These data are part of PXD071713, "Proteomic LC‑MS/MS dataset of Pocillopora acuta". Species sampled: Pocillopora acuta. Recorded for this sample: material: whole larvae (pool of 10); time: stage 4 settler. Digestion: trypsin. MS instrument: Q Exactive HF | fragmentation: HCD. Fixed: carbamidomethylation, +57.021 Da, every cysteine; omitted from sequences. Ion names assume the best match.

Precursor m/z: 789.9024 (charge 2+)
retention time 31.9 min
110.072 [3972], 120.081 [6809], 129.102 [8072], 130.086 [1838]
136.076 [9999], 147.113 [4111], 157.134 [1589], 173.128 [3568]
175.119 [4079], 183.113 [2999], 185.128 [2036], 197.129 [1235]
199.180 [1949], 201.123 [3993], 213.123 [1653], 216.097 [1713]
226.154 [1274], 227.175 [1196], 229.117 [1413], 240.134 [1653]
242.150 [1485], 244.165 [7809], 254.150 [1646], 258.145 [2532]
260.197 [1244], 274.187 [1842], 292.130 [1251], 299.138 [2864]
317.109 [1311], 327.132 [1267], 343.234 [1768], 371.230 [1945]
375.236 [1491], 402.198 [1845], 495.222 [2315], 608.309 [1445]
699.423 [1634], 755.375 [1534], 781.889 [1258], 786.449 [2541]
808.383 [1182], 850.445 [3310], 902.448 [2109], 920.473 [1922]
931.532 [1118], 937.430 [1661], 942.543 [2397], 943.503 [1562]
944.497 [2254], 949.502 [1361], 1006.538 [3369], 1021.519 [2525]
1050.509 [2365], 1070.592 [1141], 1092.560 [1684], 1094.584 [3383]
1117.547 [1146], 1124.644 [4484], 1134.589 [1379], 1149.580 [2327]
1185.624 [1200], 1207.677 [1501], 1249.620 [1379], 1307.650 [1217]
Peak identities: 129.102 y1-H2O, 244.165 y2, 120.081 immonium F, 147.113 y1, 201.123 b2, 173.128 a2, 183.113 b2-H2O, 1021.519 y9, 920.473 y8, 130.086 y1-NH3, 216.097 SAG internal, 1092.560 y10, 254.150 b3-H2O, 226.154 y2-H2O, 1307.650 y13
Matches:
1) LSAGGTATSFEEAIPK	90%
Calculated mass: 1577.7937 Da | Mass error: -2.2 ppm | Share of listed intensity explained: 33% | Backbone bonds with an ion: 7 of 15 | Observed mass: 1577.790 Da | Order taken from the database: L1-S2, G4-T6, S9-I14